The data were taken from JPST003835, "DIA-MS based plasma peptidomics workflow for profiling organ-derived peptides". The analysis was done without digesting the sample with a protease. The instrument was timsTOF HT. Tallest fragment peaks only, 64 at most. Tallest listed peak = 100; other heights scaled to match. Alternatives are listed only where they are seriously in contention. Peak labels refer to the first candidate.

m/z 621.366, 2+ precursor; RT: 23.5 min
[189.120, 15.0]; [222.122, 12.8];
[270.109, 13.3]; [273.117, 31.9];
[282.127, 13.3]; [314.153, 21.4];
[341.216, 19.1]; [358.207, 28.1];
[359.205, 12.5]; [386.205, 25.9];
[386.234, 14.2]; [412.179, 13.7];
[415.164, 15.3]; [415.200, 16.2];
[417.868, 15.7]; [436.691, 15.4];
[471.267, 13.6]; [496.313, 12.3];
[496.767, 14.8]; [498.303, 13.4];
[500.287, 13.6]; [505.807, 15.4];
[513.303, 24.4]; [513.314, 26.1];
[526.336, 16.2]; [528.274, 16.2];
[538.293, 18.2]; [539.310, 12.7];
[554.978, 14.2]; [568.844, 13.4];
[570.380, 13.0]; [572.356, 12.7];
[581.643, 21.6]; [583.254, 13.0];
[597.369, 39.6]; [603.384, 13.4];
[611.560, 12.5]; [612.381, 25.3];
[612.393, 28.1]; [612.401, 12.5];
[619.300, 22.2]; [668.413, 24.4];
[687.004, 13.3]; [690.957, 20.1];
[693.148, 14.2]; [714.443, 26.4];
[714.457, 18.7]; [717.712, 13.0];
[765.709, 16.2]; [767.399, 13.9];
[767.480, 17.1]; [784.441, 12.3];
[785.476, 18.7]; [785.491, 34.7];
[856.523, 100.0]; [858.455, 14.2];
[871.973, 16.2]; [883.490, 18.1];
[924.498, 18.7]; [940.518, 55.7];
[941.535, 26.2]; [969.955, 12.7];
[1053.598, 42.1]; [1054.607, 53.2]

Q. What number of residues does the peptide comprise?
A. 14 residues in total.

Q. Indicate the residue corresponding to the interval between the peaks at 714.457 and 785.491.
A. The gap is 71.034, which matches alanine (A), residue mass 71.037.

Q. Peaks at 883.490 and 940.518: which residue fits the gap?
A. Between the peaks lies a gap of 57.028, matching glycine (G), for which the residue mass is 57.021.

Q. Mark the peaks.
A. y2 +VA (189.120); y8 (714.457); y9 +A (785.491); y10 +A (856.523); b3 +GTN (273.117); b4 +I (386.205); b6 +AA (528.274); b9 +GKA (784.441); b10 +V (883.490); b11 +G (940.518); b12 +I (1053.598); y4-18 (341.216); b9-17 (767.399); a4 (358.207); b12 isotope (1054.607)

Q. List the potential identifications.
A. GTNIAAGKAVGIVA, probability 99%

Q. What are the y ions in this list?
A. y2, y8, y9 and y10.

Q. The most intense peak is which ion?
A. For m/z 856.523, the assignment is y10: the last 10 residues (AAGKAVGIVA), charge 1+.

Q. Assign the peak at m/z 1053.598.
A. At m/z 1053.598 the ion is b12, which denotes the first 12 residues (GTNIAAGKAVGI), charge 1+.